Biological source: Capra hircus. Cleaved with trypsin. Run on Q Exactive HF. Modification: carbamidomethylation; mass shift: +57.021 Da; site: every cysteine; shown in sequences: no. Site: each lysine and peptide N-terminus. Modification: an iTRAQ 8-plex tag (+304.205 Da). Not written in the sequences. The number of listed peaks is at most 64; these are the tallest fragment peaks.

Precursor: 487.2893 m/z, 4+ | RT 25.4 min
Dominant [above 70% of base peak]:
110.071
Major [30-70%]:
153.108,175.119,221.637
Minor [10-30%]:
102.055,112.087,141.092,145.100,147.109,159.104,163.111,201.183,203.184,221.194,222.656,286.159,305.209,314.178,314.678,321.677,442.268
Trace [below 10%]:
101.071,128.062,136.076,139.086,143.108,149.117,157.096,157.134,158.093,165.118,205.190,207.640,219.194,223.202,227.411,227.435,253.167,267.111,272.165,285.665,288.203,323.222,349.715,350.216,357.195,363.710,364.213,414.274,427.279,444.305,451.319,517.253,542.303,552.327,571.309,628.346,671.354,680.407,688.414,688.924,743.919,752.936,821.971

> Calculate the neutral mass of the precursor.
Neutral mass: 1945.128 Da; formula: (m/z − 1.00728) × 4.

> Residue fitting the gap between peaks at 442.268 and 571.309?
The spacing of 129.041 matches glutamate (E), whose residue mass is 129.043.

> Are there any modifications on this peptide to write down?
None to report.

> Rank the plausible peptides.
HEAALKEDLRR [confident]

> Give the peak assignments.
imm. E	102.055
imm. H	110.071
imm. R-NH3	112.087
y1-NH3	158.093
y1	175.119
b1 2+	221.637
y3 2+	222.656
b2 2+	286.159
whole tag	305.209
b3 2+	321.677
b4 2+	357.195
a1	414.274
y3-NH3	427.279
b1	442.268
y3	444.305
y4-NH3	542.303
y6-NH3 2+	552.327
b2	571.309
y9 2+	688.414
y10 2+	752.936

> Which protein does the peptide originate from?
SUN domain-containing protein (A0A8C2SH25), residues 420 to 430; number of other genes with the same peptide: 2.

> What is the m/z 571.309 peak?
mz=571.309; ion=b2; description=the first 2 residues (HE), charge 1+

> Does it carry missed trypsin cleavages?
2, C-terminal to K6 and R10.

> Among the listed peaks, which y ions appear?
y1, y3, y9 and y10.